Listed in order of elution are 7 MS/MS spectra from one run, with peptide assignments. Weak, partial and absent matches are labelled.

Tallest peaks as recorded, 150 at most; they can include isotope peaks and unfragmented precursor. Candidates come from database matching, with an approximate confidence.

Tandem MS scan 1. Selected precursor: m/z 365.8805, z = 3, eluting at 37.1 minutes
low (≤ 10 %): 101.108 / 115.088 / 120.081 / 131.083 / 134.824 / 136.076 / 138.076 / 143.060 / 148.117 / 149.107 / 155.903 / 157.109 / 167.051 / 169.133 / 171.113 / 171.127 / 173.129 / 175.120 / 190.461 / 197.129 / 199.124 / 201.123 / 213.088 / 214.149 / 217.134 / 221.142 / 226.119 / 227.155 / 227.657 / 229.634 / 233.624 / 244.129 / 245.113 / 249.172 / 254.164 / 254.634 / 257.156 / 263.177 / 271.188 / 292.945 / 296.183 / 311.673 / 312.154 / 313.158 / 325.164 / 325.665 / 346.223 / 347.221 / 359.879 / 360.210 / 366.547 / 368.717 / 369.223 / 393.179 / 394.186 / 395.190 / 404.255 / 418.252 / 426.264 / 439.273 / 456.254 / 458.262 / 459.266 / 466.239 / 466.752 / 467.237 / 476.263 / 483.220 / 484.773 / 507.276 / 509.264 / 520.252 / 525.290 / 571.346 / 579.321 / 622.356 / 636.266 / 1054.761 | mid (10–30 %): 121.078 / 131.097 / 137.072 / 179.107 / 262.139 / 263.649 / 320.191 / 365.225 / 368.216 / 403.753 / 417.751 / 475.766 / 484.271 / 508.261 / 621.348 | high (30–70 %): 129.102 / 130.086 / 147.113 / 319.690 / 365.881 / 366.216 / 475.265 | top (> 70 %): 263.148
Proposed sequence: RRPDIPVDK
Estimated probability: 0.99
Modified residues: none
Theoretical neutral mass: 1094.6196 Da
Share of listed intensity explained: 69%
Bonds covered: 6 of 8
Marked peaks: 101.108 (immonium K); 129.102 (y1-H2O); 130.086 (y1-NH3); 147.113 (y1); 148.117 (y1 isotope); 157.109 (b2++); 169.133 (internal PV-CO); 197.129 (internal PV); 213.088 (internal PD); 229.634 (y4++); 244.129 (y2-H2O); 245.113 (y2-NH3); 254.634 (b4-NH3++); 262.139 (y2); 263.148 (b4++); 263.649 (b4++ isotope); 296.183 (b2-NH3); 312.154 (internal PVD); 313.158 (internal PVD isotope); 319.690 (b5++); 320.191 (b5++ isotope); 359.879 (parent-H2O+++); 360.210 (parent-H2O+++ isotope); 365.881 (parent+++); 366.216 (parent+++ isotope); 366.547 (parent+++ 2nd isotope); 368.216 (b6++); 368.717 (b6++ isotope); 417.751 (b7++); 418.252 (b7++ isotope); 458.262 (y4); 459.266 (y4 isotope); 466.752 (b8-NH3++); 475.265 (b8++); 475.766 (b8++ isotope); 507.276 (b4-H2O); 508.261 (b4-NH3); 509.264 (b4-NH3 isotope); 525.290 (b4); 571.346 (y5); 621.348 (b5-NH3); 622.356 (b5-NH3 isotope)

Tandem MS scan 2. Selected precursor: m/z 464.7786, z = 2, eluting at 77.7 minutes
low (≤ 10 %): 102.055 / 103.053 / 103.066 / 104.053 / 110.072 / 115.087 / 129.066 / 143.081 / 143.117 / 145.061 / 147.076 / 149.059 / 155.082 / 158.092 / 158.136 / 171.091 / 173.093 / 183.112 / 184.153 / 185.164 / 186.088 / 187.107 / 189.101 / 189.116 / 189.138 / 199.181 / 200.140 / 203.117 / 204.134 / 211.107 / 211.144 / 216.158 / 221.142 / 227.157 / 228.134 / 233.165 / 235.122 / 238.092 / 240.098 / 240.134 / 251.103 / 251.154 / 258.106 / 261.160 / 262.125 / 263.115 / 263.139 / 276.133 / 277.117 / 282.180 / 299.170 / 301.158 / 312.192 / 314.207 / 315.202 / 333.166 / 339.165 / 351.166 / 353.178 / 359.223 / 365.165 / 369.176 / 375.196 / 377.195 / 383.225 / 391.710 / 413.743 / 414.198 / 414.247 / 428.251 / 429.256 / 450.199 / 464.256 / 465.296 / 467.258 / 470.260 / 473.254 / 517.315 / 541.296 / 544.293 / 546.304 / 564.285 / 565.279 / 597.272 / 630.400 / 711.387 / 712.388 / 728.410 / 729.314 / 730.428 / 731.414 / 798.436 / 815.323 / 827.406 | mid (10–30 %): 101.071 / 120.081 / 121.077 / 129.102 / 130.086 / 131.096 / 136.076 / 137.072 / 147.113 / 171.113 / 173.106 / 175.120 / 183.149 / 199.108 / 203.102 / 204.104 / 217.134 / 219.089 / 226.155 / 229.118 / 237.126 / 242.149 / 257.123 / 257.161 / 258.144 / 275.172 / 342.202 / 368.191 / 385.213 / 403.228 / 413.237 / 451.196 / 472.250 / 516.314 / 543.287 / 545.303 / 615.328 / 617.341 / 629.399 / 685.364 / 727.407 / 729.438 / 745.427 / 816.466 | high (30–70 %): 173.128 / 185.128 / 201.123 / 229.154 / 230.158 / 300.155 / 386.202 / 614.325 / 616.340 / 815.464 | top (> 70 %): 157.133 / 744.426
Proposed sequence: IADLIQQK
Estimated probability: 0.99
Modified residues: none
Theoretical neutral mass: 927.5389 Da
Share of listed intensity explained: 35%
Bonds covered: 7 of 7
Marked peaks: 101.071 (immonium Q); 129.102 (y1-H2O); 130.086 (y1-NH3); 147.113 (y1); 157.133 (a2); 158.136 (a2 isotope); 185.128 (b2); 257.161 (y2-H2O); 258.144 (y2-NH3); 275.172 (y2); 300.155 (b3); 301.158 (b3 isotope); 315.202 (y5++); 342.202 (internal DLI); 386.202 (y3-NH3); 403.228 (y3); 413.237 (b4); 470.260 (internal DLIQ); 516.314 (y4); 517.315 (y4 isotope); 629.399 (y5); 630.400 (y5 isotope); 744.426 (y6); 745.427 (y6 isotope); 798.436 (y7-NH3); 815.464 (y7); 816.466 (y7 isotope)

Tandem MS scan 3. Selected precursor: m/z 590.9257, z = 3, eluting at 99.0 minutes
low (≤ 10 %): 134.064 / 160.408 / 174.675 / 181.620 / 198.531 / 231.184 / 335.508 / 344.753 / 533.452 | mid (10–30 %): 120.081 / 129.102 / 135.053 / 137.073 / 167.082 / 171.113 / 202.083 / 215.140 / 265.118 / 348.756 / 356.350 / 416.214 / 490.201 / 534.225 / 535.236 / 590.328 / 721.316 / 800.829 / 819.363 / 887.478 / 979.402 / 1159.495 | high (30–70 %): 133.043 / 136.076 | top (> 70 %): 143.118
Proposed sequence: GIC(+57.02)SNFLC(+57.02)DC(+57.02)KPGDK
Estimated probability: 0.90
Modified residues: carbamidomethylation on C3, carbamidomethylation on C8 and carbamidomethylation on C10
Theoretical neutral mass: 1769.7535 Da
Share of listed intensity explained: 57%
Bonds covered: 4 of 14
Marked peaks: 120.081 (immonium F); 129.102 (y1-H2O); 133.043 (immonium C(cam)); 143.118 (a2); 171.113 (b2); 202.083 (internal SN); 416.214 (y4); 490.201 (y8++); 534.225 (y13+++); 535.236 (internal NFLC(+57.02)); 800.829 (y13++); 819.363 (y7); 979.402 (y8)

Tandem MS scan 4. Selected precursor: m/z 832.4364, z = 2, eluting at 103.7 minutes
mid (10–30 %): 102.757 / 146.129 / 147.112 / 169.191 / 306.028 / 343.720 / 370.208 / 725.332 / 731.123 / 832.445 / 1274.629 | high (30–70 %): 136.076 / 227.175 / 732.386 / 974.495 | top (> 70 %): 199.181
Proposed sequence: IIYGGSVNGANSAELAK
Estimated probability: 0.90
Modified residues: none
Theoretical neutral mass: 1662.8577 Da
Share of listed intensity explained: 65%
Bonds covered: 5 of 16
Marked peaks: 136.076 (immonium Y); 147.112 (y1); 199.181 (a2); 227.175 (b2); 732.386 (y7); 974.495 (y10); 1274.629 (y14)

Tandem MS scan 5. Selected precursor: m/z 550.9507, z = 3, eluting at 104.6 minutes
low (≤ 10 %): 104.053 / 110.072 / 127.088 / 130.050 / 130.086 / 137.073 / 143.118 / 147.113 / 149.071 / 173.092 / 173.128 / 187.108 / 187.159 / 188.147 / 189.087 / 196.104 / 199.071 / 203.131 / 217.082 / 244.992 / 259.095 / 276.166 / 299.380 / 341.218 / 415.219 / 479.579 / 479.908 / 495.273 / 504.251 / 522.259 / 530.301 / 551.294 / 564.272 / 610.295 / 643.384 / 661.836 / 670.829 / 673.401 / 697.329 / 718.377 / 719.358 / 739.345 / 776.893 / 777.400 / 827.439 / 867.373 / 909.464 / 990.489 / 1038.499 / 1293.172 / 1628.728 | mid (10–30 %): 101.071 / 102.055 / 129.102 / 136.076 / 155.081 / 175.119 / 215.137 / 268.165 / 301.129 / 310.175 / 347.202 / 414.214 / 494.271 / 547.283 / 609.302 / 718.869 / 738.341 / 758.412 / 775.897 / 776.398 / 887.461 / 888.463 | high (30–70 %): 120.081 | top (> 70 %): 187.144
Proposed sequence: TIPGLMEGTTKPDYK
Estimated probability: 0.90
Modified residues: none
Theoretical neutral mass: 1649.8335 Da
Share of listed intensity explained: 33%
Bonds covered: 6 of 14
Marked peaks: 102.055 (immonium E); 104.053 (immonium M); 129.102 (y1-H2O); 130.086 (y1-NH3); 136.076 (immonium Y); 147.113 (y1); 187.144 (a2); 188.147 (a2 isotope); 215.137 (b2); 268.165 (internal IPG); 310.175 (y2); 504.251 (y4-H2O); 522.259 (y4); 718.869 (y13++); 909.464 (y8); 1038.499 (y9)
Looks chimeric with: YHLPGESEEDFATR (3+), giving 175.119 (y1); 276.166 (y2); 301.129 (b2); 347.202 (y3); 414.214 (b3); 494.271 (y4); 697.329 (b6); 738.341 (y6)

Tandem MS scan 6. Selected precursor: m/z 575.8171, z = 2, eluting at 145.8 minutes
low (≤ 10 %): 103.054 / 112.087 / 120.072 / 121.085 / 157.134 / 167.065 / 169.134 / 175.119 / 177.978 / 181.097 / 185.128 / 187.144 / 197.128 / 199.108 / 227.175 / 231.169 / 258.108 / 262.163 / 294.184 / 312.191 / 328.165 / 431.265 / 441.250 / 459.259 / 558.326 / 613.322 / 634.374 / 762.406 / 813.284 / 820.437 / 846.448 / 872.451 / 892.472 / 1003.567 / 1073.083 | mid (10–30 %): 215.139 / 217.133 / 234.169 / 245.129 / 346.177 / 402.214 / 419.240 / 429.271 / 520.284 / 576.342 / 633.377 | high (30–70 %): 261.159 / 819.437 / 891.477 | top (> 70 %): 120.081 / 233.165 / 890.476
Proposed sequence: FLAGELTPFR
Estimated probability: 0.99
Modified residues: none
Theoretical neutral mass: 1149.6182 Da
Share of listed intensity explained: 88%
Bonds covered: 8 of 9
Marked peaks: 112.087 (immonium R-NH3); 120.081 (immonium F); 121.085 (immonium F isotope); 157.134 (internal LA-CO); 175.119 (y1); 181.097 (internal TP-H2O); 185.128 (internal LA); 187.144 (internal LT-CO); 197.128 (internal LT-H2O); 199.108 (internal TP); 215.139 (internal LT); 217.133 (internal PF-CO); 233.165 (a2); 234.169 (a2 isotope); 245.129 (internal PF); 258.108 (internal AGE); 261.159 (b2); 262.163 (b2 isotope); 312.191 (internal LTP); 328.165 (internal TPF-H2O); 346.177 (internal TPF); 402.214 (y3-NH3); 419.240 (y3); 459.259 (internal LTPF); 520.284 (y4); 613.322 (b6-H2O); 633.377 (y5); 762.406 (y6); 819.437 (y7); 820.437 (y7 isotope); 872.451 (y8-H2O); 890.476 (y8); 891.477 (y8 isotope); 892.472 (y8 2nd isotope); 1003.567 (y9)

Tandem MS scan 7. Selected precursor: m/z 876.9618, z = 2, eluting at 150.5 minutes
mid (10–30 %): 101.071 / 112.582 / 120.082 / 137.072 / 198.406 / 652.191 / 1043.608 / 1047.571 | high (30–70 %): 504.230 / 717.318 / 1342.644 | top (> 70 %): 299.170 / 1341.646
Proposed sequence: LGQLPSDIVLPGEDGSR
Estimated probability: 0.60
Marked peaks: 101.071 (immonium Q); 299.170 (b3); 717.318 (y7); 1341.646 (y13); 1342.644 (y13 isotope)

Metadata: The origin of the sample is Physcomitrium patens. The sample: material: protonema; treatment: high light; time: 1 h; mixed genotypes: wild type background (plastid roGFP2 sensor line) and gr1 knockout. Digestion protease: trypsin. The instrument in this experiment was Q Exactive; ions were fragmented by HCD.